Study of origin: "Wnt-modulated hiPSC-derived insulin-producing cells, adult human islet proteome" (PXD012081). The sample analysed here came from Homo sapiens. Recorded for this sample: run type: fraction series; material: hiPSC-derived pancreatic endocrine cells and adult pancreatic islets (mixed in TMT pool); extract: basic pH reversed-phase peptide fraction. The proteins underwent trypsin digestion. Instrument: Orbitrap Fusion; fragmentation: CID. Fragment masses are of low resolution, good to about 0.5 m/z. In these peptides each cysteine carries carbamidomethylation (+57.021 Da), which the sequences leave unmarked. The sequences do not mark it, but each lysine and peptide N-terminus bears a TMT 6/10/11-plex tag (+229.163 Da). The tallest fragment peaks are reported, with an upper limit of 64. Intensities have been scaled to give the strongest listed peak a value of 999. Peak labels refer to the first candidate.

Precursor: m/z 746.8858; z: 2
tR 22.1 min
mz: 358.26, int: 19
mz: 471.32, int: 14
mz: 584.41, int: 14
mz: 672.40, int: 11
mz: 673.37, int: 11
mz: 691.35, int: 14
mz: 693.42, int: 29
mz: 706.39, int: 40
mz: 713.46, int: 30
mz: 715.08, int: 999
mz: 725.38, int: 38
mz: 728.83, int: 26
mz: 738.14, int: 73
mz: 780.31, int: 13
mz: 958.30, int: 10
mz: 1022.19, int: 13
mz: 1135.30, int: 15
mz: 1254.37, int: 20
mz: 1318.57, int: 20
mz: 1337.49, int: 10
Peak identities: 358.26 b(1); 471.32 b(2); 584.41 b(3); 713.46 b(4); 1318.57 b(9); 738.14 precursor-H2O++
Best hit: QILETM(+15.99)QNDR (0.90)
Modified residues: oxidation on M6; Chemical formula: C58[13C]4H106N17[15N]O22S; Matched intensity: 12%; Bond coverage: 5 of 9; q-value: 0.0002; Measured neutral mass: 1491.757 Da; Order not shown by the fragments: T5-D9